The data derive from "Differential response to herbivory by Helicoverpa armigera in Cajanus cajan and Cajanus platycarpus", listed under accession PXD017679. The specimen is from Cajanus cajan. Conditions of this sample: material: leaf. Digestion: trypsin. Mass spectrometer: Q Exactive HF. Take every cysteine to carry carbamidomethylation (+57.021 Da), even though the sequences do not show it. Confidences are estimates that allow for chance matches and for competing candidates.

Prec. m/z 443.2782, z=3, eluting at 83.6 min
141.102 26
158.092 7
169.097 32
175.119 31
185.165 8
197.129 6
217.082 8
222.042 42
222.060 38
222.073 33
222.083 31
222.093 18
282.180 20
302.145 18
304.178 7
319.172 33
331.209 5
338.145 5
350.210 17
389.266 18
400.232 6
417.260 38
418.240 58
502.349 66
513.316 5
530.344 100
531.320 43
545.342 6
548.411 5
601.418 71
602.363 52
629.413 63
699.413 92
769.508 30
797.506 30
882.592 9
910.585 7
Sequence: RFLIVPALVSGR (prob. 99%)
Modified residues: none
Formula: C62H106N18O14
Calculated monoisotopic mass: 1326.8136 Da
Mass error: -0.6 ppm
Matched intensity: 82%
Cleavages seen: 9 of 11
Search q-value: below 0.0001
Order not fixed by the main ion series: R1-F2, S10-G11
Assigned peaks:
530.344  b4
699.413  y7
601.418  a5
502.349  a4
629.413  b5
418.240  y4
602.363  y6
531.320  y5
417.260  b3
319.172  y3
169.097  internal-PA
175.119  y1
797.506  b7
769.508  a7
141.102  internal-PA-CO
282.180  internal-PAL
389.266  a3
302.145  y3-NH3
350.210  y7 2+
882.592  a8
158.092  y1-NH3
304.178  b2
910.585  b8
400.232  b3-NH3
197.129  internal-VP
513.316  b4-NH3